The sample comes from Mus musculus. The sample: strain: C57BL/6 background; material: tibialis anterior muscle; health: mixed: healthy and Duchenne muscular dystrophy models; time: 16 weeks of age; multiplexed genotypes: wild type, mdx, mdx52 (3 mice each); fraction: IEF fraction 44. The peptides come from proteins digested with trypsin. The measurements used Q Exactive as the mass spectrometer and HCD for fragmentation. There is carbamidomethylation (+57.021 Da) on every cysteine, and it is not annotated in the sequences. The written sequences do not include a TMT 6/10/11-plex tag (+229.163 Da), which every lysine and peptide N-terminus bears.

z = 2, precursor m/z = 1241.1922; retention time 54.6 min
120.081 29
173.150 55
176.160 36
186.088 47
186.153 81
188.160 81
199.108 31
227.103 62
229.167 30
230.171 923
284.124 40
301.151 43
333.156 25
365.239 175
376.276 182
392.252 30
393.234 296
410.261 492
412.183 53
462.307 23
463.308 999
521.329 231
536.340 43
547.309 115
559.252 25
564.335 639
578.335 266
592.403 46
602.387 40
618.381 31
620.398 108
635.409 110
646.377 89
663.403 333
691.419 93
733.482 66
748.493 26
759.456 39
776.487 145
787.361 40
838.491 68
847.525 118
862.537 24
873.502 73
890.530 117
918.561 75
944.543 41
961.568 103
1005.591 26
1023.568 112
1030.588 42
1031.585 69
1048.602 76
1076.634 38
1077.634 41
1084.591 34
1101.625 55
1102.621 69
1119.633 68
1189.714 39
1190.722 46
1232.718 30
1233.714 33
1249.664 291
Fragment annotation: [(376.276, "y1"), (463.308, "y2"), (578.335, "y3"), (691.419, "y4"), (838.491, "y5"), (1023.568, "y7"), (1249.664, "y9"), (393.234, "b1"), (663.403, "b3"), (776.487, "b4"), (890.530, "b5"), (961.568, "b6"), (1048.602, "b7"), (1119.633, "b8"), (1232.718, "b9"), (646.377, "b3-NH3"), (759.456, "b4-NH3"), (873.502, "b5-NH3"), (944.543, "b6-NH3"), (1030.588, "b7-H2O"), (1101.625, "b8-H2O"), (365.239, "a1"), (635.409, "a3"), (748.493, "a4"), (862.537, "a5"), (186.088, "internal NA"), (199.108, "internal PE-CO"), (227.103, "internal PE"), (284.124, "internal PEG"), (333.156, "internal GQF"), (412.183, "internal PEGQ"), (559.252, "internal PEGQF"), (120.081, "imm(F)"), (230.171, "cleaved tag"), (1102.621, "b8-H2O iso1"), (1233.714, "b9 iso1")]
Proposed sequence: YR(+0.98)ILNASAIPEGQFIDSK (prob. 0.90)
Mods: citrullination on R2 | Chemical formula: C107[13C]8H183N25[15N]2O33 | Calculated mass: 2480.3681 Da | Error: +0.7 ppm | Cleavages seen: 14 of 17 | Species: Mus musculus | Residues whose order the peaks leave open: R2-I3, P10-E11, G12-Q13